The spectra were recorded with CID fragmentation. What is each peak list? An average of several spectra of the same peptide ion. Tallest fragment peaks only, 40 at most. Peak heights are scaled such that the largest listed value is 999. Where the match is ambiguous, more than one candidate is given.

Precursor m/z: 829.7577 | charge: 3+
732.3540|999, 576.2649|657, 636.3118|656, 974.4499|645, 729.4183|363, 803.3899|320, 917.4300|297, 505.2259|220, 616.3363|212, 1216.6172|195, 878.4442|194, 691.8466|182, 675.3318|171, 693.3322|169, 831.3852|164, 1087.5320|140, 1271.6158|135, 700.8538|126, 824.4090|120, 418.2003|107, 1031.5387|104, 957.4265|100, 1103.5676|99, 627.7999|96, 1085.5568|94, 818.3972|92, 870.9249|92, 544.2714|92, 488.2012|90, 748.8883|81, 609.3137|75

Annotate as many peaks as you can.
418.20 = y4, 488.20 = y5-NH3, 505.23 = y5, 544.27 = y12^2, 576.26 = y6, 616.34 = b5, 627.80 = y14-NH3^2, 636.31 = y14^2, 675.33 = y7, 693.33 = y15^2, 729.42 = b6, 732.35 = y8, 803.39 = y9, 917.43 = y10, 957.43 = y11-NH3, 974.45 = y11, 1031.54 = b9, 1085.56 = b10-NH3, 1087.53 = y12, 1216.62 = b11, 1271.62 = y14

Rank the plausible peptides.
1) LLNFQLSNTANPSLGNAGVASDAGR - 0.99